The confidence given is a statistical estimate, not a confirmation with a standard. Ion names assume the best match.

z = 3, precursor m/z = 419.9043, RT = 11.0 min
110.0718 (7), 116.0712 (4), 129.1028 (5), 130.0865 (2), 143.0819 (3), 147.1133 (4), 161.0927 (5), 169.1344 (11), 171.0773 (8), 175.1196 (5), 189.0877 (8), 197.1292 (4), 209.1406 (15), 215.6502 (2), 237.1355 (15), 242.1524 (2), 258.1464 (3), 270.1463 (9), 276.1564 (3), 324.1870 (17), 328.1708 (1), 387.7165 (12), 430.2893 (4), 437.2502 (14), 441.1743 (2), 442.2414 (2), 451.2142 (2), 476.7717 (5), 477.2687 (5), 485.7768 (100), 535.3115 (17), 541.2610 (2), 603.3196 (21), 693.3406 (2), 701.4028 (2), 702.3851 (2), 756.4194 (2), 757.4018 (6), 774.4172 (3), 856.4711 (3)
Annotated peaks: y1 = 175.1196, y3 = 430.2893, y3++ = 215.6502, y7 = 774.4172, y7++ = 387.7165, y8++ = 437.2502, y9++ = 485.7768, y9+++ = 324.1870, y10++ = 535.3115, b2 = 189.0877, y7-H2O = 756.4194, y7-NH3 = 757.4018, y8-NH3 = 856.4711, y9-H2O++ = 476.7717, y9-NH3++ = 477.2687, b2-H2O = 171.0773, b3-H2O = 270.1463, a2 = 161.0927, internal VP-CO = 169.1344, internal VP = 197.1292, internal VGT = 258.1464, internal ADRV = 442.2414, internal PVGTAD = 541.2610
Proposed sequence: STVPVGTADRVR (high, 99%)
Chemical formula: C52H92N18O18
Share of listed intensity explained: 73%
Bond coverage: 6 of 11

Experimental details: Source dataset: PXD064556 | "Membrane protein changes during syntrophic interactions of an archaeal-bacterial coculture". Species listed for the study: Nitratidesulfovibrio vulgaris str. Hildenborough and Methanococcus maripaludis S2. Recorded for this sample: material: whole cells; medium: CCMA medium, anaerobic, 37 °C; time: stationary phase. Proteins were cut into peptides with trypsin. Fragment spectra were generated by HCD and measured on Orbitrap Exploris 480.